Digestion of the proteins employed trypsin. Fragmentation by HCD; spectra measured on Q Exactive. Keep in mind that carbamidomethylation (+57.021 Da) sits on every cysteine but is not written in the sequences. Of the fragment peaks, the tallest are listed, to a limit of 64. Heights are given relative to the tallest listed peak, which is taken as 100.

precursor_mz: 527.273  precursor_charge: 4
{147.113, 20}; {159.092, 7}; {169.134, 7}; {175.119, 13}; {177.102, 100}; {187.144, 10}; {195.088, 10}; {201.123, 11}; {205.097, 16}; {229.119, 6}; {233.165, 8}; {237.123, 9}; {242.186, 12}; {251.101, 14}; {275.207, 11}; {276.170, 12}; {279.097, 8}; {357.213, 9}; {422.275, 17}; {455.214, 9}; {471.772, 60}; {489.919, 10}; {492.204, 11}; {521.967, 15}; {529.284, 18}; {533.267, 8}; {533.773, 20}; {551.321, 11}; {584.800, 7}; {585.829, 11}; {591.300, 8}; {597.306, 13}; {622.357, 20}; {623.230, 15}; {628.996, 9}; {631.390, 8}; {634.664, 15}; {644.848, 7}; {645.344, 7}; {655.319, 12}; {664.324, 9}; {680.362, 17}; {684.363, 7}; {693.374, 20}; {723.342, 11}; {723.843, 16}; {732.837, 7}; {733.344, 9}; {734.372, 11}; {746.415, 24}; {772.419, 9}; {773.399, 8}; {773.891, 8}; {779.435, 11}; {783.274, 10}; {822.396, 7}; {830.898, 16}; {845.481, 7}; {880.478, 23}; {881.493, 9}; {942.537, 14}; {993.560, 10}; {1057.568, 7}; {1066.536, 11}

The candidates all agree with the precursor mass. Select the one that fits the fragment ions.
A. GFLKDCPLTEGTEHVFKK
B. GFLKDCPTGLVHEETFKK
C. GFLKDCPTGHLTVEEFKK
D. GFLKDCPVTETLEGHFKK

(C)
Matched b and y ions: 9 for A, 9 for B, 15 for C and 9 for D.

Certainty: very strong
Peaks accounted for: {"177.102": "a2", "880.478": "y7", "147.113": "y1", "693.374": "y12^2", "422.275": "y3", "680.362": "y5", "205.097": "b2", "830.898": "y14^2", "634.664": "y16^3", "655.319": "b12-H2O^2", "779.435": "y6", "275.207": "y2", "551.321": "y4", "993.560": "y8", "664.324": "b12^2", "357.213": "internal LKD", "773.399": "y13^2", "822.396": "y14-NH3^2", "645.344": "y11^2 isotope", "684.363": "y12-H2O^2", "644.848": "y11^2"}